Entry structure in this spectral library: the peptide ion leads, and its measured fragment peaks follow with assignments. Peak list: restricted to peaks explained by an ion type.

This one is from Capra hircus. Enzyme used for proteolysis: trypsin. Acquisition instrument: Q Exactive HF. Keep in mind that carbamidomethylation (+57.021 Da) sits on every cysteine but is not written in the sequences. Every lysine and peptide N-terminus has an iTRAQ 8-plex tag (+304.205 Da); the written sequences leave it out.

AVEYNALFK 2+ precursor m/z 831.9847
136.0760   6 = Imm-Y
305.2084   26 = tag ion
348.2504   10 = a1
349.1511   5 = int. YNA
376.2456   100 = b1
447.3192   9 = a2
451.3142   40 = y1
475.3146   41 = b2
478.1930   3 = int. EYNA
576.3611   6 = a3
598.3828   23 = y2
604.3571   45 = b3
711.4708   8 = y3
739.4227   5 = a4
767.4238   16 = b4
782.5023   7 = y4
881.4623   35 = b5
896.5488   4 = y5
924.4982   8 = a6
952.4983   42 = b6
1037.5872   6 = a7
1059.5962   2 = y6
1065.5911   13 = b7
1188.6478   5 = y7
1212.6521   3 = b8
1287.6986   3 = y8
Conf.: confident, 99%

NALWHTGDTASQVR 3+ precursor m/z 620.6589
101.0710   4 = Imm-Q
110.0713   100 = Imm-H
112.0867   2 = Imm-R-NH3
158.0923   5 = y1-NH3
159.0913   32 = Imm-W
175.1190   15 = y1
216.0982   3 = int. SQ
221.1042   2 = int. HT-H2O
239.1143   4 = int. HT
257.1617   3 = y2-NH3
274.1036   2 = int. TGD
274.1866   2 = y2
296.1498   2 = int. WH-CO
324.1445   5 = int. WH
391.2583   2 = a1
402.2455   2 = y3
419.2520   24 = b1
462.2929   11 = a2
463.7605   1 = b5++
472.2557   2 = y4-NH3
489.2823   5 = y4
490.2889   42 = b2
514.2792   1 = b6++
527.2585   7 = y10-H2O++
560.3177   4 = y5
575.3785   10 = a3
600.3090   2 = b8++
603.3727   39 = b3
641.8258   2 = b9-H2O++
661.3633   19 = y6
761.4608   6 = a4
776.3896   4 = y7
789.4520   9 = b4
833.4111   19 = y8
916.4491   3 = y9-H2O
934.4583   23 = y9
1053.5160   3 = y10-H2O
1071.5105   8 = y10
1257.5941   2 = y11
Conf.: confident, 99%

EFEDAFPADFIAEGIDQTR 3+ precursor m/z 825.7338
101.0710   8 = Imm-Q
102.0554   11 = Imm-E
112.0871   6 = Imm-R-NH3
158.0927   12 = y1-NH3
169.0971   23 = int. PA
171.1131   6 = int. GI
173.0905   5 = int. AE-CO
175.1191   34 = y1
185.1295   4 = int. IA
187.0721   5 = int. DA
201.0873   6 = int. AE
233.1645   7 = int. FI-CO
244.0932   9 = int. DQ
259.1405   8 = y2-NH3
261.1603   6 = int. FI
276.1671   6 = y2
284.1245   100 = int. PAD
305.2099   13 = tag ion
387.2021   9 = y3-NH3
404.2251   41 = y3
406.2561   5 = a1
431.1929   25 = int. DAFP
434.2506   41 = b1
502.2262   6 = y4-NH3
519.2488   17 = y4
553.3255   5 = a2
581.3214   16 = b2
632.3327   8 = y5
672.3328   6 = y6-NH3
689.3552   58 = y6
710.3679   18 = b3
800.3979   8 = y7-H2O
818.4007   33 = y7
868.4313   12 = a5
889.4376   75 = y8
896.4273   86 = b5
1002.5032   19 = y9
1043.4951   73 = b6
1149.5894   13 = y10
1264.6128   10 = y11
1326.6012   17 = b9
1335.6444   5 = y12
1432.7053   14 = y13
1473.6685   5 = b10
Conf.: confident, 99%

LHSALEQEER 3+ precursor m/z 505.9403
101.0716   4 = Imm-Q
102.0555   5 = Imm-E
110.0714   100 = Imm-H
158.0943   5 = y1-NH3
175.1189   24 = y1
225.0993   4 = int. HS
240.0975   3 = int. EQ-H2O
243.1354   3 = int. LE
258.1093   3 = int. EQ
278.1801   16 = b2++
304.1628   13 = y2
305.2105   10 = tag ion
312.6907   8 = b3-H2O++
321.6949   16 = b3++
348.2109   5 = b4-H2O++
357.2151   4 = b4++
390.2979   5 = a1
418.2945   39 = b1
433.2034   4 = y3
561.2626   7 = y4
672.2901   3 = y5-H2O
690.3081   10 = y5
803.3896   9 = y6
874.4236   8 = y7
961.4560   12 = y8
Conf.: confident, 99%

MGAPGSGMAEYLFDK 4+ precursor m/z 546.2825
102.0552   9 = Imm-E
104.0528   25 = Imm-M
136.0756   100 = Imm-Y
242.1134   5 = int. PGS
299.1351   4 = int. PGSG
305.2100   25 = tag ion
436.2473   20 = b1
451.3137   35 = y1
493.2700   44 = b2
501.2105   4 = int. PGSGMA
536.3181   16 = a3
564.3077   43 = b3
566.3406   26 = y2
713.4092   22 = y3
718.3858   4 = b5
826.4893   3 = y4
844.4329   4 = b7-H2O
862.4380   29 = b7
993.4833   5 = b8
1193.5647   4 = b10
Conf.: confident, 99%

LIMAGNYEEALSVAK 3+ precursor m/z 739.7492
102.0547   41 = Imm-E
104.0530   7 = Imm-M
136.0756   100 = Imm-Y
243.1079   6 = int. AGN
305.2090   25 = tag ion
390.2994   8 = a1
418.2928   64 = b1
451.3141   53 = y1
522.3518   69 = y2
531.3782   53 = b2
621.4257   20 = y3
662.4165   42 = b3
708.4518   23 = y4
733.4560   20 = b4
790.4776   21 = b5
821.5278   7 = y5
904.5172   68 = b6
1039.5867   8 = a7
1067.5798   20 = b7
1196.6323   13 = b8
1325.6646   9 = b9
1396.7141   6 = b10
Conf.: confident, 99%